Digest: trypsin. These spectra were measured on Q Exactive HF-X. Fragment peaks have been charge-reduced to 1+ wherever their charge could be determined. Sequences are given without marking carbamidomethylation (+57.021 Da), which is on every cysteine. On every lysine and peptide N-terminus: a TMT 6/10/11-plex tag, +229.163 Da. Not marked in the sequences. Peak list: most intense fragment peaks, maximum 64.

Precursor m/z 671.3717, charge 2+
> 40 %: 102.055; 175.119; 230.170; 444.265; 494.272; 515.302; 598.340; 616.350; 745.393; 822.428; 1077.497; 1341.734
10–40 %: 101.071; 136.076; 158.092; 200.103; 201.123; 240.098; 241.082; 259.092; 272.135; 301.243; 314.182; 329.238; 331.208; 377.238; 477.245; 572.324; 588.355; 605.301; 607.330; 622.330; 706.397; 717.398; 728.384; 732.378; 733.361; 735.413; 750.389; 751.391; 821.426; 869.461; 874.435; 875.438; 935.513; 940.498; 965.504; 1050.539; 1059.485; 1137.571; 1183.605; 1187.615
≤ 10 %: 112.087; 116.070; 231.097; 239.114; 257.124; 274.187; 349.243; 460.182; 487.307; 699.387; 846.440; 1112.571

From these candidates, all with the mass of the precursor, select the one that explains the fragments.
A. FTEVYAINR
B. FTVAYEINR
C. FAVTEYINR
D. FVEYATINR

Candidate A: FTEVYAINR.

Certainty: confident
Fragment annotation:
175.119: y1
1341.734: prec
230.170: cleaved tag
102.055: imm. E
136.076: imm. Y
706.397: b4
607.330: b3
869.461: b5
940.498: b6
158.092: y1-NH3
272.135: y2-NH3
965.504: y8
377.238: b1
735.413: y6
112.087: imm. R-NH3
846.440: y7-H2O
349.243: a1